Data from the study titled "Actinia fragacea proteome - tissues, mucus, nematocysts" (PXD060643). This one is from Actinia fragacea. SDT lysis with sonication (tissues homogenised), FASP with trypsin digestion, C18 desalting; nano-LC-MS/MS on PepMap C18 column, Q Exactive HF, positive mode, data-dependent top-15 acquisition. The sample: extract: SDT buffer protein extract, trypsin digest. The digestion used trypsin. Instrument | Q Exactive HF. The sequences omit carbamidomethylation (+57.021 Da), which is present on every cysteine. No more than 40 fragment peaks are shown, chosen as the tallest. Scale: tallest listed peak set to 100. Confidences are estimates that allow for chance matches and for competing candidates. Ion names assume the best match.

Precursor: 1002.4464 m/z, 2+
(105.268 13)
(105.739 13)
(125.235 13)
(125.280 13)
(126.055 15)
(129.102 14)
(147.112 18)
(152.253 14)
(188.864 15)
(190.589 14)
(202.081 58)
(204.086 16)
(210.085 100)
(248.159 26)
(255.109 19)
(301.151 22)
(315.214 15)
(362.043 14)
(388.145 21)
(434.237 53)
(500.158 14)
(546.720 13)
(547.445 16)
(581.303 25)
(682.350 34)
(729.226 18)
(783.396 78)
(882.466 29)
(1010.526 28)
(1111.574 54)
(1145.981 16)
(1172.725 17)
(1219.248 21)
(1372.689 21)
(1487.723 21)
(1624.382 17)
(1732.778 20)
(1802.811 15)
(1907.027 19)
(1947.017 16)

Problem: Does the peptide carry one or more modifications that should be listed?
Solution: No modification to report.

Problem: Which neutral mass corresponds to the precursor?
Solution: The m/z less the proton mass (1.00728), all multiplied by 2, is 2002.878 Da.

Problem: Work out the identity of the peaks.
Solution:
147.112,y1
248.159,y2
434.237,y3
581.303,y4
682.350,y5
783.396,y6
882.466,y7
1010.526,y8
1111.574,y9
1372.689,y11
1487.723,y12
1802.811,y15
202.081,b2
388.145,b4
129.102,y1-H2O
255.109,b3-H2O
500.158,b5-NH3
729.226,b7-NH3

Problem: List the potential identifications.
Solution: NSADEDNFTQVTTFWTK, 90%

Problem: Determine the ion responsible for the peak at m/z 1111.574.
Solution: Ion: y9. m/z: 1111.574. Corresponds to the last 9 residues (TQVTTFWTK), charge 1+.

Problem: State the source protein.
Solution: Catalase (LOC116300772, A0A6P8IFP3, Actinia tenebrosa), residues 429 to 445.

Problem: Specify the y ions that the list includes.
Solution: y1, y2, y3, y4, y5, y6, y7, y8, y9, y11, y12 and y15.

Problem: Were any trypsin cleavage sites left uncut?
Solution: None.